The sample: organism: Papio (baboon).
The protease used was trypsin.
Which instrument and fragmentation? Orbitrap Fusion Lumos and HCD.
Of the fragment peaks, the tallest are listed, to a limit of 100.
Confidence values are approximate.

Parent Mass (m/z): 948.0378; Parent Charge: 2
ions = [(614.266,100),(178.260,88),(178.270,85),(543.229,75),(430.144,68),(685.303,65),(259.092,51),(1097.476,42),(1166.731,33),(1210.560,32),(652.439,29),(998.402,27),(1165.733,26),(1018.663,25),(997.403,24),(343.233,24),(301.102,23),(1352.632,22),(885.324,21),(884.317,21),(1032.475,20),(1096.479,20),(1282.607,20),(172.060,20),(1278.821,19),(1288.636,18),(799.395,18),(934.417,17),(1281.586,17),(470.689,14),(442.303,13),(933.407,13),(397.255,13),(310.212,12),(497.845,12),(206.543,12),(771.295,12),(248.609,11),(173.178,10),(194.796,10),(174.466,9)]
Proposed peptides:
  VMQEEIFGPVLPIVPVK	probable
PTMs: none | Elemental formula: C90H147N19O23S | Calculated monoisotopic mass: 1894.0638 Da | Precursor mass error: -1.4 ppm | Bonds covered: 6 of 16 | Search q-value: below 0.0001 | Observed mass: 1894.061 Da | Order taken from the database: V1-E5, G8-L11, P12-I13, P15-K17
Assigned peaks:
- 343.233: y3
- 442.303: y4
- 652.439: y6
- 1018.663: y10
- 1165.733: y11
- 1166.731: y11 M+1
- 1278.821: y12